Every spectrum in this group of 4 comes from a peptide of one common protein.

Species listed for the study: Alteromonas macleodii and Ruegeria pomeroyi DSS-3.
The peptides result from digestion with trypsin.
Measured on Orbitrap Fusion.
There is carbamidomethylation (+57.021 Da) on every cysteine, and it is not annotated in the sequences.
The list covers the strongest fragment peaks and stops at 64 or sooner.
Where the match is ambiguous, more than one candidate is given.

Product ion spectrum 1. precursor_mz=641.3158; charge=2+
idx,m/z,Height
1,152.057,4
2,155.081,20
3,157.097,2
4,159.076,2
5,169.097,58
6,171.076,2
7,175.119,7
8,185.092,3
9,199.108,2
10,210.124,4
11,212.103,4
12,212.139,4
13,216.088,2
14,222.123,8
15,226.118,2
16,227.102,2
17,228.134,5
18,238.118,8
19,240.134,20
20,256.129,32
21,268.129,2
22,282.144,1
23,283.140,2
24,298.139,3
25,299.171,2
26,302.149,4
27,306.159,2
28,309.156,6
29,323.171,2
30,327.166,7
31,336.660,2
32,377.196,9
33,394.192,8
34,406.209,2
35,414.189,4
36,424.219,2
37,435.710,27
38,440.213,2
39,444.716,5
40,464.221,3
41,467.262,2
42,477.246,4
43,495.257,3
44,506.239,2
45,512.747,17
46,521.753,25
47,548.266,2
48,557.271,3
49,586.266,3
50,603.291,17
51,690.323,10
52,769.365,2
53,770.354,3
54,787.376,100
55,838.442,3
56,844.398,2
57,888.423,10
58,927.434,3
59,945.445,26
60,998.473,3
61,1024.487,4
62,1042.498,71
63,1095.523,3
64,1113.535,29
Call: APAPGTPSPEAMR - 99%
What each peak is: 155.081 [int(PG)], 157.097 [int(PS-28)], 159.076 [int(GT)], 169.097 [b2], 175.119 [y1], 185.092 [int(PS)], 199.108 [int(TP)], 212.139 [a3], 222.123 [b3-18], 226.118 [int(APG)], 227.102 [int(PE)], 238.118 [int(PGT-18)], 240.134 [b3], 256.129 [int(PGT)], 282.144 [int(PSP)], 298.139 [int(PEA)], 306.159 [y2], 323.171 [int(PAPG)], 327.166 [int(APGT)], 336.660 [y6-18^2], 377.196 [y3], 394.192 [y7^2], 424.219 [int(PAPGT)], 435.710 [y8-18^2], 440.213 [int(PGTPS)], 444.716 [y8^2], 464.221 [y9-18^2], 467.262 [a6], 477.246 [b6-18], 495.257 [b6], 506.239 [y4], 512.747 [y10-18^2], 521.753 [y10^2], 548.266 [y11-18^2], 557.271 [y11^2], 586.266 [y5-17], 603.291 [y5], 690.323 [y6], 769.365 [y7-18], 770.354 [y7-17], 787.376 [y7], 888.423 [y8], 927.434 [y9-18], 945.445 [y9], 1024.487 [y10-18], 1042.498 [y10], 1095.523 [y11-18], 1113.535 [y11]

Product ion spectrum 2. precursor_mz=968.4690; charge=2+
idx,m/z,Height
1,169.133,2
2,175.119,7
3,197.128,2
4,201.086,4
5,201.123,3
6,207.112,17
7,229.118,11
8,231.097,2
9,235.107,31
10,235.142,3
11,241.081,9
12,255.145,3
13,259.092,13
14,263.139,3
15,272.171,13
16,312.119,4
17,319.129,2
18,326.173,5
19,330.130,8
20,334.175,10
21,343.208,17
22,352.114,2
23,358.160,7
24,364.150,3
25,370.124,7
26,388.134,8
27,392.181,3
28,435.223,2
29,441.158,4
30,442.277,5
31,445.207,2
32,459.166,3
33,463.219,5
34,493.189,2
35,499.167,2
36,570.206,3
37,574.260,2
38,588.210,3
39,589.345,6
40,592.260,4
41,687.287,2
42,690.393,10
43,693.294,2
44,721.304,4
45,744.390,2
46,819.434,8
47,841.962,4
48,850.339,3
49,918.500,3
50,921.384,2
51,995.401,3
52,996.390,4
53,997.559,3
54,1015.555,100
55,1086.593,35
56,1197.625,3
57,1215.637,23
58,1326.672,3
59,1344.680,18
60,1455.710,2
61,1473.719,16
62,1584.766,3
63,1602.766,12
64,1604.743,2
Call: AYVEEEEAPVETFVAPR - 99%
What each peak is: 169.133 [int(PV-28)], 175.119 [y1], 197.128 [int(PV)], 201.086 [int(EA)], 201.123 [int(VE-28)], 207.112 [a2], 229.118 [int(VE)], 231.097 [int(ET)], 235.107 [b2], 235.142 [int(YV-28)], 241.081 [int(EE-18)], 255.145 [y2-17], 259.092 [int(EE)], 263.139 [int(YV)], 272.171 [y2], 312.119 [int(EEA-18)], 326.173 [int(PVE)], 330.130 [int(EEA)], 334.175 [b3], 343.208 [y3], 358.160 [int(VEE)], 370.124 [int(EEE-18)], 388.134 [int(EEE)], 392.181 [int(YVE)], 435.223 [a4], 442.277 [y4], 445.207 [b4-18], 463.219 [b4], 589.345 [y5], 592.260 [b5], 690.393 [y6], 721.304 [b6], 819.434 [y7], 850.339 [b7], 918.500 [y8], 921.384 [b8], 1015.555 [y9], 1086.593 [y10], 1197.625 [y11-18], 1215.637 [y11], 1326.672 [y12-18], 1344.680 [y12], 1455.710 [y13-18], 1473.719 [y13], 1584.766 [y14-18], 1602.766 [y14]

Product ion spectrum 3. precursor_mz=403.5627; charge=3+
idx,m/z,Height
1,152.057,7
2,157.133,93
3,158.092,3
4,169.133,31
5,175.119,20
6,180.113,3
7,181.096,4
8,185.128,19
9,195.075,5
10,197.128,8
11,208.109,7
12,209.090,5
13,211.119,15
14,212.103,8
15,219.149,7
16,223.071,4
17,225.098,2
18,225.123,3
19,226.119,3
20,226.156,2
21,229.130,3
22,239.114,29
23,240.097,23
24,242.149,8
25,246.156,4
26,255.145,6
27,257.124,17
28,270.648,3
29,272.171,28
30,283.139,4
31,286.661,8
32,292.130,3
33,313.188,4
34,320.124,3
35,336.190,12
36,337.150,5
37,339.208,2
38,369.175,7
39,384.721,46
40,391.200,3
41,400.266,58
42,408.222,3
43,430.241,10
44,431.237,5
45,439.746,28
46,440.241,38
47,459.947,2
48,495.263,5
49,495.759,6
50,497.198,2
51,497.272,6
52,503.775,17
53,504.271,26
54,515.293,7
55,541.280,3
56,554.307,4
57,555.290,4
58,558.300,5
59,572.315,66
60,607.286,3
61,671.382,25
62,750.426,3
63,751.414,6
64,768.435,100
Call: ALQQPVGDKPR - 99%
What each peak is: 157.133 [a2], 158.092 [y1-17], 169.133 [int(PV-28)], 175.119 [y1], 185.128 [b2], 197.128 [int(PV)], 226.119 [int(QP)], 226.156 [int(KP)], 229.130 [int(QQ-28)], 242.149 [int(LQ)], 255.145 [y2-17], 257.124 [int(QQ)], 272.171 [y2], 286.661 [y5^2], 313.188 [b3], 369.175 [int(PVGD)], 384.721 [y7^2], 400.266 [y3], 439.746 [y8-18^2], 440.241 [y8-17^2], 497.272 [int(PVGDK)], 503.775 [y9-18^2], 504.271 [y9-17^2], 515.293 [y4], 554.307 [y5-18], 555.290 [y5-17], 572.315 [y5], 671.382 [y6], 750.426 [y7-18], 751.414 [y7-17], 768.435 [y7]

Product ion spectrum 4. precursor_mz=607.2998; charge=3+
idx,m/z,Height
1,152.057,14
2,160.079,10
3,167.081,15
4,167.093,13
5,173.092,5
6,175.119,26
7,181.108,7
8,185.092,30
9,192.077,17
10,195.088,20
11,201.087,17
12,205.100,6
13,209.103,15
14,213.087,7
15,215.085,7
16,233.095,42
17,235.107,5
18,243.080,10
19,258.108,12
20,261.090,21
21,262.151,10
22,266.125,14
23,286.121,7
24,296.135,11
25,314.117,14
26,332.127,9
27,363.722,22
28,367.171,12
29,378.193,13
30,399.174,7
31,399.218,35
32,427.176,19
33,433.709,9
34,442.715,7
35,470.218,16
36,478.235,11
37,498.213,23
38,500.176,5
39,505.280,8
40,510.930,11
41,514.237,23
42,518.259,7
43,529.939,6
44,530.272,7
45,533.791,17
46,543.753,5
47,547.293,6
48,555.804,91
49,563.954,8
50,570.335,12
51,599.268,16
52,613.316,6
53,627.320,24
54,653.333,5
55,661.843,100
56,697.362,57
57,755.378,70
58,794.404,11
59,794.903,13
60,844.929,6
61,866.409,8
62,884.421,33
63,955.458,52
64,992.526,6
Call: MTGHAPDTPADRGPAVAR - 99%
What each peak is: 175.119 [y1], 205.100 [a2], 215.085 [b2-18], 233.095 [b2], 266.125 [int(GHA)], 296.135 [int(TGH)], 363.722 [y7^2], 367.171 [int(TGHA)], 427.176 [b4], 470.218 [a5], 498.213 [b5], 505.280 [y10^2], 510.930 [y15^3], 529.939 [y16^3], 530.272 [y16^3 13C], 547.293 [y11-17^2], 555.804 [y11^2], 570.335 [y6], 613.316 [y12^2], 653.333 [y13-17^2], 661.843 [y13^2], 697.362 [y14^2], 794.404 [y16^2], 794.903 [y16^2 13C], 844.929 [y17^2], 992.526 [y10-17]
Likely interfering peptide: EMAEGALDHSR (2+), giving 261.090 [b2], 262.151 [y2], 332.127 [b3], 514.237 [y4], 627.320 [y5], 755.378 [y7], 884.421 [y8], 955.458 [y9]

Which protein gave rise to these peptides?
Cell division protein FtsZ (ftsZ, Q5LU54, Ruegeria pomeroyi).

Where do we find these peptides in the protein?
AYVEEEEAPVETFVAPR (421-437), APAPGTPSPEAMR (438-450), ALQQPVGDKPR (469-479), MTGHAPDTPADRGPAVAR (489-506).

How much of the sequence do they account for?
59 of 542 residues covered (11%).